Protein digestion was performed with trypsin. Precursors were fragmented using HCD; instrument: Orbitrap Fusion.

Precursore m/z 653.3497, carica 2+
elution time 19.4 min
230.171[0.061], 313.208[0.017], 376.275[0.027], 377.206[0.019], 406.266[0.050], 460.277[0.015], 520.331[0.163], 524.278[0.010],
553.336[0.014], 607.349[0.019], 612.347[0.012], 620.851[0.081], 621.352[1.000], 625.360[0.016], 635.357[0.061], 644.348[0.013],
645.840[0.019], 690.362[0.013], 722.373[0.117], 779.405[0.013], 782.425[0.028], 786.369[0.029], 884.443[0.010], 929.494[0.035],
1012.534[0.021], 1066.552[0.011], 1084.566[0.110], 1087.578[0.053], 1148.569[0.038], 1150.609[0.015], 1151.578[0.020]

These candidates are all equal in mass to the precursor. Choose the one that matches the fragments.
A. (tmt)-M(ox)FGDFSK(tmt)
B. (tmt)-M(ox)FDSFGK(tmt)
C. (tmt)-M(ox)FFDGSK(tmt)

Chosen: C ((tmt)-M(ox)FFDGSK(tmt)). How many b and y ions match? 5 for A, 5 for B and 8 for C.

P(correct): 0.99
Fragment annotation:
- p-CH4SO++, 621.35
- y3+, 520.33
- b4-CH4SO+, 722.37
- y4+, 635.36
- intact tag, 230.17
- y6+, 929.49
- b4+, 786.37
- y5+, 782.43
- y1+, 376.28
- b3-CH4SO+, 607.35
- b1+, 377.21
- b2-CH4SO+, 460.28
- p-H2O++, 644.35
- b2+, 524.28